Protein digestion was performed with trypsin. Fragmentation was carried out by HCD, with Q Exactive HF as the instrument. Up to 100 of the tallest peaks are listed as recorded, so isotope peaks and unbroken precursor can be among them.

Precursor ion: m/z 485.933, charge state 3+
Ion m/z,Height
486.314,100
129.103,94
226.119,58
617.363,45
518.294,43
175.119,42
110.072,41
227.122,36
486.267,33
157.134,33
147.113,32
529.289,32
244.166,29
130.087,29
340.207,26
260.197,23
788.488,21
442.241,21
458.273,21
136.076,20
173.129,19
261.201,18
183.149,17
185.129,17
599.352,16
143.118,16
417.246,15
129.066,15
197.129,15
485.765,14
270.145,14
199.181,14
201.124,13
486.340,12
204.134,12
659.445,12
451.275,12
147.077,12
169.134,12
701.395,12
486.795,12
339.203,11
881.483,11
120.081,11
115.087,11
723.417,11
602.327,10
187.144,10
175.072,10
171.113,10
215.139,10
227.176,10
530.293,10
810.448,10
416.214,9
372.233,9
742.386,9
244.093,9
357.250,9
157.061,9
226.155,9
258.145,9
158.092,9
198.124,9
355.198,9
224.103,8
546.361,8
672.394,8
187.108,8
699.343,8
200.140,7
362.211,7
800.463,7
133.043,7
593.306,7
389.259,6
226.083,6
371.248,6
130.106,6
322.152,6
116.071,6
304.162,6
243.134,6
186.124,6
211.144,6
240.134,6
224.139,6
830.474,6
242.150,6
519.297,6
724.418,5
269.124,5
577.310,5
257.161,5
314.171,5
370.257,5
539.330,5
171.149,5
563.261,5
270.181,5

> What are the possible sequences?
1. SSSSLLASPSHIAAK, high, 99%

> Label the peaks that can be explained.
110.072 immonium H, 129.103 y1-H2O, 130.087 y1-NH3, 130.106 y1-H2O+i, 147.077 a2, 147.113 y1, 157.061 b2-H2O, 175.072 b2, 200.140 y2-H2O, 201.124 y2-NH3, 244.093 b3-H2O, 362.211 y7(2+), 539.330 y5, 723.417 y7, 724.418 y7+i, 810.448 y8, 881.483 y9

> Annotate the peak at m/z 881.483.
Assignment for m/z 881.483: y9, i.e. the last 9 residues (ASPSHIAAK), charge 1+.

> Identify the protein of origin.
Extended synaptotagmin-2 (Esyt2, Q3TZZ7), residues 660 to 674.

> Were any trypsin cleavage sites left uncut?
No, none.

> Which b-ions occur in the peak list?
b2.